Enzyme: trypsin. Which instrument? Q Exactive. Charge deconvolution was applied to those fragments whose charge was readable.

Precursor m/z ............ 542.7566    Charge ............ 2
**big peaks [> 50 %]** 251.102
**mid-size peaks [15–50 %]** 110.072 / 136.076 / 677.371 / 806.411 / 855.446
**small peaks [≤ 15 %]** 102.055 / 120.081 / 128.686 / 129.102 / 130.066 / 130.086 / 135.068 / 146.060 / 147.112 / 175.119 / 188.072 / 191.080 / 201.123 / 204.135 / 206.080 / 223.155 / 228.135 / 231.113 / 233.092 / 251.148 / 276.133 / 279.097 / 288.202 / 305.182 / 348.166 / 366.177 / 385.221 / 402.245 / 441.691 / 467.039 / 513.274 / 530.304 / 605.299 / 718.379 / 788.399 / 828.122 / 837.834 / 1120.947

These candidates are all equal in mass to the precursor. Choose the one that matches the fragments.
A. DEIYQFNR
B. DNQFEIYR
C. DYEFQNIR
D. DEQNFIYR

The answer is C, DYEFQNIR. Matched b and y ion counts: 1 for A, 2 for B, 7 for C and 1 for D.

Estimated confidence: 0.99
Fragment annotation: 102.055 (imm E) | 120.081 (imm F) | 136.076 (imm Y) | 175.119 (y1) | 228.135 (internal NI) | 251.102 (a2) | 276.133 (internal FQ) | 279.097 (b2) | 288.202 (y2) | 385.221 (y3-NH3) | 402.245 (y3) | 513.274 (y4-NH3) | 530.304 (y4) | 677.371 (y5) | 788.399 (y6-H2O) | 806.411 (y6)